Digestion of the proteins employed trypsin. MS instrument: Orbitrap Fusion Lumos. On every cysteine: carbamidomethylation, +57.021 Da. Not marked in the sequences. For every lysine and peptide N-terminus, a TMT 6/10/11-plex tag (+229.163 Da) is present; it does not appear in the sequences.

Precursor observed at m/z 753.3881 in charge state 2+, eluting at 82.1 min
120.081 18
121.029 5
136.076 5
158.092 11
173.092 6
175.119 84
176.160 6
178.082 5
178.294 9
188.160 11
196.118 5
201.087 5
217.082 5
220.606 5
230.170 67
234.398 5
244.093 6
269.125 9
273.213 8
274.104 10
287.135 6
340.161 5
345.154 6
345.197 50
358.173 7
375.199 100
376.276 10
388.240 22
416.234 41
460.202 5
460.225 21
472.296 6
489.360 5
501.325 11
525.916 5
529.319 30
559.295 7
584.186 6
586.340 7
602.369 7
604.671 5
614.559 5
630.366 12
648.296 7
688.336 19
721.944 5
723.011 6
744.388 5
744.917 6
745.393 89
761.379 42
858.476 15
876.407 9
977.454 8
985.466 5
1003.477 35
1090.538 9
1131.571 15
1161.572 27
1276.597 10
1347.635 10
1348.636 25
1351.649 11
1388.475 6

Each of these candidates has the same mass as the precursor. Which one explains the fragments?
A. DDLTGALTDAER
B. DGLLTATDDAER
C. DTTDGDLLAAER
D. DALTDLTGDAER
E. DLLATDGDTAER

D (DALTDLTGDAER). Count the b and y ions that match: 6 for A, 5 for B, 5 for C, 15 for D and 7 for E.

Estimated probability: 99%
Assigned peaks:
y3: 375.20
b5: 745.39
y1: 175.12
intact tag: 230.17
b1: 345.20
y7: 761.38
b2: 416.23
b3: 529.32
y11: 1161.57
a2: 388.24
b6: 858.48
b9: 1131.57
b4: 630.37
y1-NH3: 158.09
a3: 501.33
internal-TGD: 274.10
y8: 876.41
y10: 1090.54
y9: 977.45
a4: 602.37
y6: 648.30
y3-NH3: 358.17
y2-NH3: 287.14
internal-GDA: 244.09
internal-AE-CO: 173.09
precursor-H2O 2+: 744.39
internal-AE: 201.09
internal-TD: 217.08